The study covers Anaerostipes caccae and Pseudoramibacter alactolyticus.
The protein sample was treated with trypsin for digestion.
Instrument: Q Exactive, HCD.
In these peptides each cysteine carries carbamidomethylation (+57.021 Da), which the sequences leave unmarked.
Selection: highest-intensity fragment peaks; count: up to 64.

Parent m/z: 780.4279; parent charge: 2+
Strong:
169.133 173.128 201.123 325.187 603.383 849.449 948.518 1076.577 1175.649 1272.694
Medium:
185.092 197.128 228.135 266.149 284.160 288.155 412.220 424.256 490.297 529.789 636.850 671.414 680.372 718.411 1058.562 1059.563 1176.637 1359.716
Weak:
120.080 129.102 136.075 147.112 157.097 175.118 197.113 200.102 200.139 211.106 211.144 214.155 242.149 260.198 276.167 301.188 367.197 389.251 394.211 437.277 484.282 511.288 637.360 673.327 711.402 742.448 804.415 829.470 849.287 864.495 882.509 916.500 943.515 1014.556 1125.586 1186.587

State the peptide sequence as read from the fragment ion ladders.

Precursor m/z 780.4279 at 2+ works out to 1558.841 Da neutral mass.

Beginning at water plus a proton (19.018), read the y ions from the C-terminus:
y1 175.118: +156.100 = R
y2 276.167: +101.049 = T
y3 389.251: +113.084 = L/I
y4 490.297: +101.046 = T
y5 603.383: +113.086 = L/I
y6 718.411: +115.028 = D
y7 849.449: +131.038 = M
y8 948.518: +99.069 = V
y9 1076.577: +128.059 = Q
y10 1175.649: +99.072 = V
y11 1272.694: +97.045 = P
y12 1359.716: +87.022 = S
Taking the last y ion from MH+ leaves 200.13 = a gap that may be L/I + S, or T + V (this step gives no order)

b ions in order from the N-terminus, measured from a proton (1.007):
b2 201.123: +200.116 = a gap that may be L/I + S, or T + V (this step gives no order)
b3 288.155: +87.032 = S
b5 484.282: +196.127 = a gap that may be P + V (this step gives no order)
b7 711.402: +227.120 = a gap that may be A + R, or L/I + N, or Q + V (this step gives no order)

Reading, N- to C-terminus: {200.116}SPVQVMDLTLTR (unresolved stretches are given as masses). L stands for leucine or isoleucine, which have the same mass.

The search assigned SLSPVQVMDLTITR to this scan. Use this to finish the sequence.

The gap of 200.116 is SL, calculated 200.116.
Total: 1558.839 Da calculated, 1558.841 Da from the precursor.

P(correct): 0.99
Peak identities:
175.118 y1 +R
276.167 y2 +T
389.251 y3 +I
490.297 y4 +T
603.383 y5 +L
718.411 y6 +D
849.449 y7 +M
948.518 y8 +V
1076.577 y9 +Q
1175.649 y10 +V
1272.694 y11 +P
636.850 y11^2
1359.716 y12 +S
680.372 y12^2
201.123 b2 +SL
288.155 b3 +S
484.282 b5 +PV
711.402 b7 +QV
1058.562 y9-18
1059.563 y9-17
529.789 y9-18^2
367.197 b4-18
173.128 a2
157.097 int(SP-28)
169.133 int(PV-28)
185.092 int(SP)
197.128 int(PV)
200.139 int(VQ-28)
228.135 int(VQ)
266.149 int(SPV-18)
284.160 int(SPV)
325.187 int(PVQ)
412.220 int(SPVQ)
424.256 int(PVQV)